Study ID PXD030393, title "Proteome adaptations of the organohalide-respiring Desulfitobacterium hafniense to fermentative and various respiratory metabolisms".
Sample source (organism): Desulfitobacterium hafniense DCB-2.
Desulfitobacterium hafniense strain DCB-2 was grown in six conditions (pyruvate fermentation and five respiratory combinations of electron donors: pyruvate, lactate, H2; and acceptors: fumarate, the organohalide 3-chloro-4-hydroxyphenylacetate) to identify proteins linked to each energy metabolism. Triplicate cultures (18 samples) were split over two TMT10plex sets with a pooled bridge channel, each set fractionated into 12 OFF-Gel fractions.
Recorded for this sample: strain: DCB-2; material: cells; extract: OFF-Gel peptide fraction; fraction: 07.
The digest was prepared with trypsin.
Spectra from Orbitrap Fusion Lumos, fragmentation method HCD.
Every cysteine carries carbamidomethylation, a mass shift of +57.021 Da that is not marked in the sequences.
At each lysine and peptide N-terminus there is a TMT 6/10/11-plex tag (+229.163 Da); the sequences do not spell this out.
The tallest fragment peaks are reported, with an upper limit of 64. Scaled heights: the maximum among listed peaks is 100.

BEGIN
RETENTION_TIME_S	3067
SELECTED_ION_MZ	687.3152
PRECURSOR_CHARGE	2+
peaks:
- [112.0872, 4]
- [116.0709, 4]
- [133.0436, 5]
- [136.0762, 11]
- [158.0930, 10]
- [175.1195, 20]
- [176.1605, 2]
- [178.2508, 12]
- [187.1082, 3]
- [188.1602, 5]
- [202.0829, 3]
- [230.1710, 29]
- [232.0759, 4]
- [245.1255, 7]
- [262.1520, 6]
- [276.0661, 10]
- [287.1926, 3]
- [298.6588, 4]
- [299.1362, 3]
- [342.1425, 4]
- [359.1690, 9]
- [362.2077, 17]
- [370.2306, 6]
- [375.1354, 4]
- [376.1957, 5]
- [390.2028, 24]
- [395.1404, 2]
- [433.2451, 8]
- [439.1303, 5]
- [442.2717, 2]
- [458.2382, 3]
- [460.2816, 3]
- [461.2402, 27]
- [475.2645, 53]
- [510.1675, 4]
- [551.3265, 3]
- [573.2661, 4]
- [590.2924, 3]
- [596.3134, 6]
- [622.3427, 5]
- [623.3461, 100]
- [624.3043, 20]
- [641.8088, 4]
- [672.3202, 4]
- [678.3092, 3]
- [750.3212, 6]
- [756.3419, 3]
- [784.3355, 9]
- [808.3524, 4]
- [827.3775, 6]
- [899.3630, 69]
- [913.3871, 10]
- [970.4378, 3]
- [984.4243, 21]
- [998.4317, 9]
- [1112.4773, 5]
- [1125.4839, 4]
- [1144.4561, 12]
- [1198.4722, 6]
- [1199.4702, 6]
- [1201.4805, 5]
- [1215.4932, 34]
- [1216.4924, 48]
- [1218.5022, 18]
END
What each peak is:
175.1195  y1+
262.1520  y2+
376.1957  y3+
475.2645  y4+
590.2924  y5+
750.3212  y6+
913.3871  y7+
984.4243  y8+
390.2028  b1+
461.2402  b2+
624.3043  b3+
784.3355  b4+
899.3630  b5+
998.4317  b6+
1112.4773  b7+
158.0930  y1-NH3+
245.1255  y2-NH3+
359.1690  y3-NH3+
458.2382  y4-NH3+
573.2661  y5-NH3+
362.2077  a1+
433.2451  a2+
596.3134  a3+
756.3419  a4+
970.4378  a6+
678.3092  parent-H2O++
202.0829  internal NS
276.0661  internal CD
375.1354  internal CDV
395.1404  internal AYC
439.1303  internal YCD
510.1675  internal AYCD
112.0872  imm(R-NH3)
133.0436  imm(C(cam))
136.0762  imm(Y)
230.1710  whole tag
ID: CAYCDVNSR (99%)
Calculated monoisotopic mass: 1372.6067 Da | Mass error: +6.7 ppm | Cleavages seen: 8 of 8 | Observed mass: 1372.616 Da | Specificity: one end was not made by the enzyme